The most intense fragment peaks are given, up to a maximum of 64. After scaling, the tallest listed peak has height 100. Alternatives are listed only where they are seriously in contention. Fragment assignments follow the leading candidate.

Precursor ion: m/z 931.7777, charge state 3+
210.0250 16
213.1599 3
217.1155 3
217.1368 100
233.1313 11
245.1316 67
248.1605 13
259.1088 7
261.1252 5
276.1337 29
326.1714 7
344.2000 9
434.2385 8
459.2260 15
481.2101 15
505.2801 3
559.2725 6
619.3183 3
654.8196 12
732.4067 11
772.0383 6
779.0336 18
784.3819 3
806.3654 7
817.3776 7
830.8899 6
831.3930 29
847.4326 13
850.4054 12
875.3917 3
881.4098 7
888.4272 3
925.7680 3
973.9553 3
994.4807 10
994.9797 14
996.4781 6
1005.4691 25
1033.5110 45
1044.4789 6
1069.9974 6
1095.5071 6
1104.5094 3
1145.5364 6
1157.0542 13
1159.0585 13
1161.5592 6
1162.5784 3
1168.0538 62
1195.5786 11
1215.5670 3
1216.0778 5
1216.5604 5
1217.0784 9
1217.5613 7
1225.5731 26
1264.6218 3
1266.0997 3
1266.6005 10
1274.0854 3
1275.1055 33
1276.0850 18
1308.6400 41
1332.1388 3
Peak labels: 248.1605 -> y2 +TK, 434.2385 -> y3 +W, 505.2801 -> y4 +A, 619.3183 -> y5 +N, 732.4067 -> y6 +L, 847.4326 -> y7 +D, 1033.5110 -> y8 +W, 1161.5592 -> y9 +Q, 1308.6400 -> y10 +F, 654.8196 -> y10++, 888.4272 -> y14++, 1005.4691 -> y16++ +PH, 1069.9974 -> y17++ +E, 1168.0538 -> y19++ +PV, 1225.5731 -> y20++ +D, 817.3776 -> y20+++, 1275.1055 -> y21++ +V, 850.4054 -> y21+++, 245.1316 -> b2 +MI, 344.2000 -> b3 +V, 459.2260 -> b4 +D, 784.3819 -> b7 +PVE, 973.9553 -> b16++, 996.4781 -> y16-H2O++, 1159.0585 -> y19-H2O++, 1216.5604 -> y20-H2O++, 1266.0997 -> y21-H2O++, 1266.6005 -> y21-NH3++, 217.1368 -> a2, 925.7680 -> prec-H2O+++, 213.1599 -> int IV, 276.1337 -> int FQ, 326.1714 -> int PVE
Ranked matches:
  MIVDPVEPHGEMKFQWDLNAWTK with a sodium ion in place of a proton (+21.982 Da); the site is not settled (90%)
Protein's organism: Homo sapiens | Precursor neutral mass: 2792.311 Da

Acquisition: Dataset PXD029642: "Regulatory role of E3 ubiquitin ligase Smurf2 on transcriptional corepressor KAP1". The specimen is from Homo sapiens. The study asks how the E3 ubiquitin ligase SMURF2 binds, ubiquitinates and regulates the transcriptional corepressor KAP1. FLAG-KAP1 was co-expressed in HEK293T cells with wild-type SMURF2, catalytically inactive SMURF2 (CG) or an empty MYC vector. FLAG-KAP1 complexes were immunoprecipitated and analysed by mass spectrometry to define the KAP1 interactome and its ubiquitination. Recorded for this sample: strain: HEK293T; material: cells; genotype: FLAG-KAP1 overexpression. Digestion: trypsin. MS/MS on Q Exactive, fragmentation by HCD.